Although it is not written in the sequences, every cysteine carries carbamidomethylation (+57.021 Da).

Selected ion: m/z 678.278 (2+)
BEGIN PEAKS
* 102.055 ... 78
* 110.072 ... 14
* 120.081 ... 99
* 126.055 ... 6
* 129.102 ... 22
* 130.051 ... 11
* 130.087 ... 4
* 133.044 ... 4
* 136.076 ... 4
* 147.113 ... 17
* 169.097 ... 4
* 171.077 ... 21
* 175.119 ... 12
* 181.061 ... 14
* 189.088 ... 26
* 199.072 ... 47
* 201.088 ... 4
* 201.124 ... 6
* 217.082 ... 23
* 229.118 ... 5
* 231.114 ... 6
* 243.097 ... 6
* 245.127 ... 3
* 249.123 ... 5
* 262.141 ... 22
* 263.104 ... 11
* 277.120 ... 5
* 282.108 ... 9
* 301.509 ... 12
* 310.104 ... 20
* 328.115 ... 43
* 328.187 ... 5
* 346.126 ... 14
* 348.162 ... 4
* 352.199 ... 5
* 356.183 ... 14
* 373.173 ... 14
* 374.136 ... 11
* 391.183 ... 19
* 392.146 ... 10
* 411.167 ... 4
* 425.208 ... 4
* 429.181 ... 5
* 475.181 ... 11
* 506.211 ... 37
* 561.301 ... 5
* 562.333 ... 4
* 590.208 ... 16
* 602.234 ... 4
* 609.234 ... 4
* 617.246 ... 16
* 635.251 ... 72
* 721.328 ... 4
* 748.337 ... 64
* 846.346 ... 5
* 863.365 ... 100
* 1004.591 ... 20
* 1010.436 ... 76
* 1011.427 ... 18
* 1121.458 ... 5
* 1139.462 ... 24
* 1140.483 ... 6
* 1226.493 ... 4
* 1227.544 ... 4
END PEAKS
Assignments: 147.113 is y1 +K; 262.141 is y2 +D; 391.183 is y3 +E; 506.211 is y4 +D; 635.251 is y5 +E; 748.337 is y6 +I; 863.365 is y7 +D; 1010.436 is y8 +F; 1139.462 is y9 +E; 1226.493 is y10 +S; 217.082 is b2 +ES; 346.126 is b3 +E; 129.102 is y1-H2O; 130.087 is y1-NH3; 373.173 is y3-H2O; 617.246 is y5-H2O; 846.346 is y7-NH3; 1121.458 is y9-H2O; 199.072 is b2-H2O; 328.115 is b3-H2O; 475.181 is b4-H2O; 590.208 is b5-H2O; 102.055 is a1; 189.088 is a2; 201.124 is int(DI-CO); 229.118 is int(DI); 249.123 is int(EF-CO); 263.104 is int(FD); 277.120 is int(EF); 374.136 is int(EFD-H2O); 392.146 is int(EFD); 120.081 is Imm-F
Candidate: ESEFDIEDEDK, 99%
Modified residues: none | Share of listed intensity explained: 78% | Bonds covered: 10 of 10 | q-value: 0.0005

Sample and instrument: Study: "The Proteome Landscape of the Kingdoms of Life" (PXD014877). Conditions of this sample: organism: Gallus gallus; fraction: high-pH fraction 7. Digestion: trypsin. For these measurements the instrument was Q Exactive and fragmentation was done by HCD.